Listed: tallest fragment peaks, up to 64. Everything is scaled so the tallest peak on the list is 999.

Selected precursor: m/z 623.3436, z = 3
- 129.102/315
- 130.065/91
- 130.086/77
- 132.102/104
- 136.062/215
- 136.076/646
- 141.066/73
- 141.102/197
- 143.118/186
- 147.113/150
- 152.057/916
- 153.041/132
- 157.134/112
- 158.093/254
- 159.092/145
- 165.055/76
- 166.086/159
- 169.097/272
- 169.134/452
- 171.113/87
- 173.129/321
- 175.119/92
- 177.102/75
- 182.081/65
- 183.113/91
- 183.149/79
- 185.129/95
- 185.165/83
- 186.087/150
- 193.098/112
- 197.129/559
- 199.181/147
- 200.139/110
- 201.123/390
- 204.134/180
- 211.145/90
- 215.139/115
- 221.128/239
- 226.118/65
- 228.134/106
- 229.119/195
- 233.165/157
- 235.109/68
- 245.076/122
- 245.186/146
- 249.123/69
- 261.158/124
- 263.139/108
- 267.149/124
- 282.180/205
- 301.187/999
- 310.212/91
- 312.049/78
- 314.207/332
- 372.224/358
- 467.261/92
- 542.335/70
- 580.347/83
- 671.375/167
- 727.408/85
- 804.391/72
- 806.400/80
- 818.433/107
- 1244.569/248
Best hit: no confident match

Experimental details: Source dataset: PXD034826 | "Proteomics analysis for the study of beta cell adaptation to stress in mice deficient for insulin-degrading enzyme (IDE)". Species sampled: Mus musculus. Sample conditions: strain: NOD; material: pancreatic islets. The sample was digested using trypsin. Spectra were acquired on timsTOF. Multiply charged fragments may be listed at their singly charged m/z, since the data were charge-deconvoluted.